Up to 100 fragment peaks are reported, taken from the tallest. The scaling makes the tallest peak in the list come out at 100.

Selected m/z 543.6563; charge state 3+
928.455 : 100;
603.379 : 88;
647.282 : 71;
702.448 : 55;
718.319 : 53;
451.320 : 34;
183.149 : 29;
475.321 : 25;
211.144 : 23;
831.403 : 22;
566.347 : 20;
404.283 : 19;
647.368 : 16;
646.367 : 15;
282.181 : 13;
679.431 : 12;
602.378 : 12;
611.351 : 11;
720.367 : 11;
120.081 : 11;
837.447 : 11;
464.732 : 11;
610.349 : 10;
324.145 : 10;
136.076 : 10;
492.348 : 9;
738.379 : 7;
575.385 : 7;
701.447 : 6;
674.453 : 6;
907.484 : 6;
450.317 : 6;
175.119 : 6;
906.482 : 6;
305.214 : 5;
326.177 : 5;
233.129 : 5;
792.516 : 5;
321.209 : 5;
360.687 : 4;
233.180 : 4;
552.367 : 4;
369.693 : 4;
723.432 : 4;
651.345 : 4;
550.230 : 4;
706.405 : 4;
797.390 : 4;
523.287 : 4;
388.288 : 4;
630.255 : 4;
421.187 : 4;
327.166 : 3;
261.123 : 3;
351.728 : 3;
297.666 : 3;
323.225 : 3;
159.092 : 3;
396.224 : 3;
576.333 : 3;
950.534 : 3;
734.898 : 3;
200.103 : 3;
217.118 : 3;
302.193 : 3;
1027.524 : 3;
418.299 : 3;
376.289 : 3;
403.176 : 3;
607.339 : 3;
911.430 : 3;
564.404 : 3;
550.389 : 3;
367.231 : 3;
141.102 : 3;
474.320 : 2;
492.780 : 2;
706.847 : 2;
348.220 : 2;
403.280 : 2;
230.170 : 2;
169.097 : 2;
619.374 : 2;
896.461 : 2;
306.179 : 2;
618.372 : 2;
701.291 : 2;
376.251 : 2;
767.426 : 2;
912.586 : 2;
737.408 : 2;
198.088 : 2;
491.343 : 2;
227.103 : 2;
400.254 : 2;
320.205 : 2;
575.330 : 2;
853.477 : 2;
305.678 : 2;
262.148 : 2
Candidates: {"[TMTpro]-AM[Oxidation]AGSVLLDK[TMTpro]": "probable, 90%"}
Modifications: a TMTpro tag on the N-terminus, oxidation on M2 and a TMTpro tag on K10 | Theoretical neutral mass: 1627.9464 Da | Precursor mass error: +0.4 ppm | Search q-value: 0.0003 | Organism: Mus musculus | Precursor neutral mass: 1627.947 Da | Order not shown by the fragments: A3-G4
Peak assignments: 305.214 is whole tag, 376.251 is b1, 451.320 is y1, 523.287 is b2, 566.347 is y2, 651.345 is b4, 679.431 is y3, 720.367 is b5-H2O, 738.379 is b5, 792.516 is y4, 837.447 is b6, 950.534 is b7

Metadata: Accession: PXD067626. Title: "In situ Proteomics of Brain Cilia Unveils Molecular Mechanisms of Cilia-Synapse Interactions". Source species: Mus musculus. The proteins were cleaved with trypsin. Acquired with HCD fragmentation.